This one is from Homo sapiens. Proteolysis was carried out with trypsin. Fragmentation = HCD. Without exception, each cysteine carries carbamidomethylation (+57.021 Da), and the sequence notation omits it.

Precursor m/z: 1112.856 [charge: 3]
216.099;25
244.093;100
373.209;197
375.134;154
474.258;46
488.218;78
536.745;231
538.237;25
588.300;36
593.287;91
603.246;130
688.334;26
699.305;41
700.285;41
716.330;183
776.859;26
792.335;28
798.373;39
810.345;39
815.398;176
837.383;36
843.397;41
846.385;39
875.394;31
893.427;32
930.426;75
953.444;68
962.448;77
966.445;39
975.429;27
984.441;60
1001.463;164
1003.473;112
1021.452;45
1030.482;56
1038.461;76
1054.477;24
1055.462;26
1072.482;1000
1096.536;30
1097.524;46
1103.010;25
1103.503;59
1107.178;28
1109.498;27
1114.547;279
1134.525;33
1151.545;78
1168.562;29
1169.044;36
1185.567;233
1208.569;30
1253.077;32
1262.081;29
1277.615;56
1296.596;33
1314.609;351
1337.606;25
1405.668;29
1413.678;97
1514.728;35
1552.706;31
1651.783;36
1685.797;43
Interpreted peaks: 216.099 [a2+], 244.093 [b2+], 373.209 [y3+], 375.134 [b3+], 474.258 [y4+], 488.218 [b4+], 536.745 [y9++], 538.237 [internal YQM(+15.99)V], 588.300 [y5+], 593.287 [y10++], 603.246 [b5+], 688.334 [a6+], 699.305 [b6-NH3+], 716.330 [b6+], 798.373 [b7-NH3+], 815.398 [b7+], 843.397 [y15++], 846.385 [y7+], 930.426 [b8+], 966.445 [y17++], 975.429 [y8+], 984.441 [b9-NH3+], 1001.463 [b9+], 1030.482 [y18++], 1054.477 [y9-H2O+], 1055.462 [y9-NH3+], 1072.482 [y9+], 1096.536 [b10-H2O+], 1097.524 [b10-NH3+], 1103.010 [y19-H2O++], 1103.503 [y19-NH3++], 1107.178 [precursor-NH3+++], 1114.547 [b10+], 1168.562 [y20++], 1185.567 [y10+], 1253.077 [y22-NH3++], 1277.615 [b11+], 1296.596 [y11-H2O+], 1314.609 [y11+], 1405.668 [b12+], 1413.678 [y12+], 1514.728 [y13+], 1552.706 [b13+], 1651.783 [b14+], 1685.797 [y15+]
Assignment: NEMLDIVDAIYQM(+15.99)VGNTVELPEEENTPEK
Confidence: 99%
Alternatives: nothing close
Modified residues: oxidation on M13
Elemental formula: C142H226N34O54S2
Intensity explained: 84%
Cleavages seen: 23 of 28
Organism: Homo sapiens
Measured neutral mass: 3335.546 Da